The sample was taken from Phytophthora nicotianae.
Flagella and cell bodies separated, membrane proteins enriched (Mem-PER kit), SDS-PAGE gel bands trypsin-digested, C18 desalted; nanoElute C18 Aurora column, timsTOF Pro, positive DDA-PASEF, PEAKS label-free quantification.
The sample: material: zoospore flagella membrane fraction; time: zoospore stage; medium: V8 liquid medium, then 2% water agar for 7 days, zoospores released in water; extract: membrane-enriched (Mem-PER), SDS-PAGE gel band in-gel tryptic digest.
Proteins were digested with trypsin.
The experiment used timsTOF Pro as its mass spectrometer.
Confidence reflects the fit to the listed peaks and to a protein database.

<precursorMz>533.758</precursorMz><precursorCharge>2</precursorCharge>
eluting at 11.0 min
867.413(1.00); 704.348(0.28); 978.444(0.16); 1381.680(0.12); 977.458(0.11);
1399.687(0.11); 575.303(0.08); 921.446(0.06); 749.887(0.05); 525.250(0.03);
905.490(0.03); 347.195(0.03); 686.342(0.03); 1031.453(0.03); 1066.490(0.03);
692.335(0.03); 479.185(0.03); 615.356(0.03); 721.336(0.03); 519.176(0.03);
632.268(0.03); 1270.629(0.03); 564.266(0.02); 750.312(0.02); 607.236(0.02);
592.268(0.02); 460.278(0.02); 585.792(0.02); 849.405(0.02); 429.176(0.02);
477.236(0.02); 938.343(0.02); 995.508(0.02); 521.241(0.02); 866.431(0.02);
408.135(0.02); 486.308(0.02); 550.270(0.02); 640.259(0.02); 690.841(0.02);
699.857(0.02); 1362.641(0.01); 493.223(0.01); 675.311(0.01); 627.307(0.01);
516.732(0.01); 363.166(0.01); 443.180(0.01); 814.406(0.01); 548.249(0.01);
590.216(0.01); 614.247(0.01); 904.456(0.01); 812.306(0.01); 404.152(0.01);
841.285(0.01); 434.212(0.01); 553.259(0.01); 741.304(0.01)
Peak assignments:
867.41,y7
704.35,y6
978.44,y8-NH3
977.46,y8-H2O
575.30,y5
525.25,prec-NH3(2+)
347.20,y3
686.34,y6-H2O
607.24,b5
460.28,y4
849.41,y7-H2O
363.17,b3
590.22,b5-NH3
434.21,y7(2+)
Ranking:
- AQYEDIAQ[+0.9840]K: 98%
PTMs: deamidation on Q8
Molecular formula: C46H71N11O18
Calculated monoisotopic mass: 1065.4979 Da
Cleavages seen: 5 of 8
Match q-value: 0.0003
Protein: Keratin, type II cytoskeletal 1 (KRT1, P04264)
Protein positions: 356-364
Precursor neutral mass: 1065.501 Da